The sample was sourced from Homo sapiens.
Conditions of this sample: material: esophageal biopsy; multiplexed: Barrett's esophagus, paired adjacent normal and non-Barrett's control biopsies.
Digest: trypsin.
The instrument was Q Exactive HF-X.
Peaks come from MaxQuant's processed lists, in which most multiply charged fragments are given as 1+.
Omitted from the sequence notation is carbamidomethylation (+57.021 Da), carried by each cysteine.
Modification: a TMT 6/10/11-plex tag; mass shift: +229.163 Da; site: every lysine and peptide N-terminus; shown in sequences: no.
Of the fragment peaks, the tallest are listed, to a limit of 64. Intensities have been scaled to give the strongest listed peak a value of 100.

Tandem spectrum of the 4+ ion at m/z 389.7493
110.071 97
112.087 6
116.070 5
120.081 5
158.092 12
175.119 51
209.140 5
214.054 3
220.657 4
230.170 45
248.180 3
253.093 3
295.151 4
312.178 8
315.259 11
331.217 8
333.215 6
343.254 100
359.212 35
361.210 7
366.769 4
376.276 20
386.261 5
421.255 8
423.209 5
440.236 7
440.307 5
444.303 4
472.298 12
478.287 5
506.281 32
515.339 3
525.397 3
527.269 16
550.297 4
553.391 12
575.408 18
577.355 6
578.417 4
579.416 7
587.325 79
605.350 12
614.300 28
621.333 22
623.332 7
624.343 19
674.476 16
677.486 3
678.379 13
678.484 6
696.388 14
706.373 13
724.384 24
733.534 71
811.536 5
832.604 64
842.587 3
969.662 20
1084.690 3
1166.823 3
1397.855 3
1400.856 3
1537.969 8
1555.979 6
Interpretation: EIDHVKK
Confidence: 99%
Lower-ranked matches: none
Modifications: only the fixed ones
Error: -1.4 ppm
Share of listed intensity explained: 50%
Backbone bonds with an ion: 6 of 6
Precursor neutral mass: 1554.968 Da
Order not shown by the fragments: none
Interpreted peaks: 376.276 -> y1, 733.534 -> y2, 832.604 -> y3, 969.662 -> y4, 1084.690 -> y5, 359.212 -> b1, 472.298 -> b2, 587.325 -> b3, 724.384 -> b4, 706.373 -> b4-H2O, 331.217 -> a1, 444.303 -> a2, 696.388 -> a4, 1555.979 -> p, 253.093 -> int DH, 110.071 -> H immonium, 230.170 -> whole tag